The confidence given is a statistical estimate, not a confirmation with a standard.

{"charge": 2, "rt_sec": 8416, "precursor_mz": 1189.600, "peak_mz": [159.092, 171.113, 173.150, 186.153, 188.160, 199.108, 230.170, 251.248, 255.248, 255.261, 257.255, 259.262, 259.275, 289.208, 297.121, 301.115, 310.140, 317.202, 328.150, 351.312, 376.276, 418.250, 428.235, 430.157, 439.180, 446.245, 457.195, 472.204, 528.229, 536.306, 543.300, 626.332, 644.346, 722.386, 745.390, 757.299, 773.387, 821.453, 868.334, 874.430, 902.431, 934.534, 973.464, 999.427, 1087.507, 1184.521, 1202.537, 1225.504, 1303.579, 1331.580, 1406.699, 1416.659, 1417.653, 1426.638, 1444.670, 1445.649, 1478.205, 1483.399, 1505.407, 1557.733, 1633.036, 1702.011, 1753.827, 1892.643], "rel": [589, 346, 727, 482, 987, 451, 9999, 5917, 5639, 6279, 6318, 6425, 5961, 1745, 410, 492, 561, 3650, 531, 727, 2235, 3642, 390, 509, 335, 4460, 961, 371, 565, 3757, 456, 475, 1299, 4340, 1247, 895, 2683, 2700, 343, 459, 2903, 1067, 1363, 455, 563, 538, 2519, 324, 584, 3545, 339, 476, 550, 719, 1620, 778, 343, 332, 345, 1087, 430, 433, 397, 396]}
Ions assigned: {"376.276": "y1 +K[+229.1629]", "536.306": "y2 +C[+57.0215]", "722.386": "y3 +W", "821.453": "y4 +V", "934.534": "y5 +I", "317.202": "b1 +[+229.1629]-S", "446.245": "b2 +E", "543.300": "b3 +P", "644.346": "b4 +T", "773.387": "b5 +E", "902.431": "b6 +E", "973.464": "b7 +A", "1087.507": "b8 +N", "1202.537": "b9 +D", "1331.580": "b10 +E", "1444.670": "b11 +L", "428.235": "b2-H2O", "626.332": "b4-H2O", "1184.521": "b9-H2O", "289.208": "a1", "418.250": "a2", "745.390": "a5", "874.430": "a6", "1303.579": "a10", "171.113": "int PT-CO", "199.108": "int PT", "301.115": "int AND", "310.140": "int EPT-H2O", "328.150": "int EPT", "430.157": "int EAND", "457.195": "int EPTE", "472.204": "int NDEL", "528.229": "int PTEEA", "159.092": "imm(W)", "230.170": "cleaved tag"}
First choice: [+229.1629]-SEPTEEANDELIVWC[+57.0215]K[+229.1629] (99%)
Elemental formula: C98[13C]8H166N22[15N]2O35S | Calculated mass: 2377.1877 Da | Matched intensity: 57% | Bond coverage: 15 of 15 | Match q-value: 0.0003 | Organism: Mytilus galloprovincialis | Measured neutral mass: 2377.185 Da | Stretches of unproven order: none

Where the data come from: The sample under study is from Mytilus galloprovincialis. Recorded for this sample: material: oocytes; multiplexed conditions: seawater control, DMSO 1.5 M, ethylene glycol 1.5 M, each cryoprotectant with flash freezing or monitored slow freezing; fraction: 3. Digest: trypsin. Run on LTQ Orbitrap Elite.